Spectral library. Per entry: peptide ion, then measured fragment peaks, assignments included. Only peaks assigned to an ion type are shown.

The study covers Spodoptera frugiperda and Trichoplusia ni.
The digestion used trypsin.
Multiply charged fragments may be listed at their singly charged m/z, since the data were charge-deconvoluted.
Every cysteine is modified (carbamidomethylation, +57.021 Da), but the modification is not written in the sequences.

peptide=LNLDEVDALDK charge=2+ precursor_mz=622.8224
* 129.102(20) y1-H2O+
* 130.086(12) y1-NH3+
* 147.113(22) y1+
* 157.133(4) AL-CO internal
* 185.128(4) AL internal
* 187.071(6) DA internal
* 200.139(42) a2+
* 201.123(9) LD-CO internal
* 211.107(40) b2-NH3+
* 215.102(3) VD internal
* 217.081(3) DE-CO internal
* 228.134(100) b2+
* 229.118(12) LD internal
* 244.129(5) y2-H2O+
* 245.076(16) DE internal
* 262.139(37) y2+
* 286.139(10) VDA internal
* 300.155(9) DAL internal
* 324.191(3) b3-NH3+
* 326.134(12) DEV-H2O internal
* 341.218(4) b3+
* 343.161(3) NLD internal
* 344.144(11) DEV internal
* 358.160(9) LDE internal
* 375.223(21) y3+
* 415.182(12) EVDA internal
* 439.219(6) b4-NH3+
* 446.260(34) y4+
* 459.171(7) DEVD internal
* 472.200(3) NLDE internal
* 561.287(28) y5+
* 660.355(20) y6+
* 771.388(8) y7-H2O+
* 789.397(24) y7+
* 904.423(40) y8+
* 1017.506(26) y9+
* 1114.528(4) y10-NH3+
* 1131.554(8) y10+
Estimated probability: 99%

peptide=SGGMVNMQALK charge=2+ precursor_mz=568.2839
* 117.066(13) a2+
* 129.102(51) y1-H2O+
* 130.087(37) y1-NH3+
* 145.061(30) b2+
* 147.113(51) y1+
* 202.083(100) b3+
* 260.197(19) y2+
* 331.234(17) y3+
* 374.149(15) NMQ internal
* 442.268(11) y4-NH3+
* 445.186(22) NMQA internal
* 590.333(15) y5+
* 704.378(52) y6+
* 803.445(41) y7+
Estimated probability: 99%